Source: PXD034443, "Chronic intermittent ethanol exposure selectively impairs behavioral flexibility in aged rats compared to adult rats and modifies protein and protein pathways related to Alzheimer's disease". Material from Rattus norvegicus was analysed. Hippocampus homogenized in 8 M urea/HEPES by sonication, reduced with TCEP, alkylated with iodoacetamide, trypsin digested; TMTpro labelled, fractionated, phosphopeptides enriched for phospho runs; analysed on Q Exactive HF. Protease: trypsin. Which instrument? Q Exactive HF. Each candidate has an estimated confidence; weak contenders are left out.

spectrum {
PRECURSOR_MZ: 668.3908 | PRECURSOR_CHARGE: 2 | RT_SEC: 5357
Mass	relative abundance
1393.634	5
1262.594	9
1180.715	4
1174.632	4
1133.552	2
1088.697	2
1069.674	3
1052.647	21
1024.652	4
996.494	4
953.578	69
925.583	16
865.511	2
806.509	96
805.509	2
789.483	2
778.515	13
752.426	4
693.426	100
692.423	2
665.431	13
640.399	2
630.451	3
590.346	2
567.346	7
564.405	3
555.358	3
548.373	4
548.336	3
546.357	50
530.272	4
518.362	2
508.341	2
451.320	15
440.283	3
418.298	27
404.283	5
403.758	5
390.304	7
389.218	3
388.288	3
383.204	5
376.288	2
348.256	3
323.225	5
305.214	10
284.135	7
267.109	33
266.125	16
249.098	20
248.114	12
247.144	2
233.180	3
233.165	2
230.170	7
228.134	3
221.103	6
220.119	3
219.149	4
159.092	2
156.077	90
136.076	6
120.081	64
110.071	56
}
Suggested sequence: [TMTpro]-LQFLFVQH
Chance of being right: 99%
Other possibilities: none found
Modifications: a TMTpro tag on the N-terminus
Chemical formula: C59[13C]7H99N13[15N]2O14
Theoretical neutral mass: 1334.7671 Da
Mass error: -0.1 ppm
Backbone bonds with an ion: 7 of 7
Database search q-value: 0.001
Protein match: RCG59981 (Elfn2, A6HSL8)
Residues: 129-136
Taxon: Rattus norvegicus
Observed mass: 1334.767 Da
Order not shown by the fragments: none
Identified fragments: y1+ = 156.077, y2+ = 284.135, y3+ = 383.204, y4+ = 530.272, b1+ = 418.298, b2+ = 546.357, b3+ = 693.426, b4+ = 806.509, b5+ = 953.578, b6+ = 1052.647, b7+ = 1180.715, y2-H2O+ = 266.125, y2-NH3+ = 267.109, b4-NH3+ = 789.483, a1+ = 390.304, a2+ = 518.362, a3+ = 665.431, a4+ = 778.515, a5+ = 925.583, a6+ = 1024.652, internal FV-CO = 219.149, internal VQ = 228.134, internal FV = 247.144, internal QFL = 389.218, Imm-H = 110.071, Imm-F = 120.081, cleaved tag = 305.214